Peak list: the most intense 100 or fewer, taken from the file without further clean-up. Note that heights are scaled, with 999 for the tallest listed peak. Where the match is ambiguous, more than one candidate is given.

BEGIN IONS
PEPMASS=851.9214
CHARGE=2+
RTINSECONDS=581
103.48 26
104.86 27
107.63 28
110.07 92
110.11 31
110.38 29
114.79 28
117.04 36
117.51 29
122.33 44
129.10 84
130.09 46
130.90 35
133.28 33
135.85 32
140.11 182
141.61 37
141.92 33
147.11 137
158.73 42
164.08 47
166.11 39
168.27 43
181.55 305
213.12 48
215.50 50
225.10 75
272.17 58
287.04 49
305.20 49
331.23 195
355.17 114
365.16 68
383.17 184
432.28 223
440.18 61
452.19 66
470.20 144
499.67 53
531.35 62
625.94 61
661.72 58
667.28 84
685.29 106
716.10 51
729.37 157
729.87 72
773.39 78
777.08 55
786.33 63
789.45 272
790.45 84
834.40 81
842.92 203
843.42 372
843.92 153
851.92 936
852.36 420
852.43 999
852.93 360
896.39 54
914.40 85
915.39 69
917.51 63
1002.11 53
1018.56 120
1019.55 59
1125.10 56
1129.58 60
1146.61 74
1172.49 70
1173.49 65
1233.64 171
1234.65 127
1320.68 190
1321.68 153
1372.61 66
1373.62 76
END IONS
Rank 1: ASSHSSQTQGGGSVTK[Propionyl]K
Confidence in the match: fairly high
Alternatives: none in contention
Mods: propionylation on K16; Calculated mass: 1701.8282 Da; Precursor error: +0.0 ppm; Intensity explained: 73%; Bond coverage: 11 of 16; Protein's organism: Homo sapiens; Observed mass: 1701.828 Da
Explained peaks: 110.07 imm. H; 129.10 y1-H2O; 130.09 y1-NH3; 147.11 y1; 225.10 internal-SH; 331.23 y2; 355.17 a4; 365.16 b4-H2O; 383.17 b4; 432.28 y3; 452.19 b5-H2O; 470.20 b5; 531.35 y4; 667.28 b7-H2O; 685.29 b7; 729.37 y14 2+; 729.87 y14 2+ isotope; 786.33 b8; 789.45 y8; 790.45 y8 isotope; 842.92 precursor-H2O 2+; 843.42 precursor-H2O 2+ isotope; 843.92 precursor-H2O 2+ 2nd isotope; 851.92 precursor 2+; 852.43 precursor 2+ isotope; 852.93 precursor 2+ 2nd isotope; 896.39 b9-H2O; 914.40 b9; 917.51 y9; 1018.56 y10; 1019.55 y10 isotope; 1129.58 y11-NH3; 1146.61 y11; 1172.49 b13; 1173.49 b13 isotope; 1233.64 y12; 1234.65 y12 isotope; 1320.68 y13; 1321.68 y13 isotope; 1372.61 b15; 1373.62 b15 isotope

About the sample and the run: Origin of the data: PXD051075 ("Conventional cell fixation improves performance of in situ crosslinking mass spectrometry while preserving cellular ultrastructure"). The study covers Escherichia coli and Homo sapiens. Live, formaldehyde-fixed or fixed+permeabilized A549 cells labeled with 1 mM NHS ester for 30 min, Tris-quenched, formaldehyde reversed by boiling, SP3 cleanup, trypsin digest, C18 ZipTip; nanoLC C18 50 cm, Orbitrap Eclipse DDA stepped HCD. Experimental condition: strain: A549; material: cells; treatment: 4% formaldehyde fixation; dose: 1 mM labeling reagent; time: 30 min labeling; medium: Ham's F-12K with 10% FBS. Digestion of the proteins employed trypsin. Instrument: Orbitrap Eclipse; fragmentation: HCD.